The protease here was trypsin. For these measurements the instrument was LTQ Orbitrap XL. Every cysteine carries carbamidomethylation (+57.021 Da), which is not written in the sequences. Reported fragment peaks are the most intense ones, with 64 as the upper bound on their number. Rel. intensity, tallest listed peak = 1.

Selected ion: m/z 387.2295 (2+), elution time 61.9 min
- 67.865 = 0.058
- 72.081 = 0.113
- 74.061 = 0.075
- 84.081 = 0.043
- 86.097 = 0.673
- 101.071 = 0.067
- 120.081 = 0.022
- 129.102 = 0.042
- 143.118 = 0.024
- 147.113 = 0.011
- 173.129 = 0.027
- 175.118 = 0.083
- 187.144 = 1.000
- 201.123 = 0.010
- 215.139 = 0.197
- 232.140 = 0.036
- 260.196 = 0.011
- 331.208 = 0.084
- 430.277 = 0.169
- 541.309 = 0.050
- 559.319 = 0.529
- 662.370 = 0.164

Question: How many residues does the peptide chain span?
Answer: Its length is 7 residues.

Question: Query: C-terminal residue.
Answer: R = arginine.

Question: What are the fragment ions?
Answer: 175.118: y1, 232.140: y2, 331.208: y3, 430.277: y4, 559.319: y5, 215.139: b2, 541.309: y5-18, 74.061: a1, 187.144: a2, 72.081: immonium V, 86.097: immonium L/I

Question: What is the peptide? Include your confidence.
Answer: TLEVVGR
Reliability: 99%
Competing matches: -

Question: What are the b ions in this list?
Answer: b2.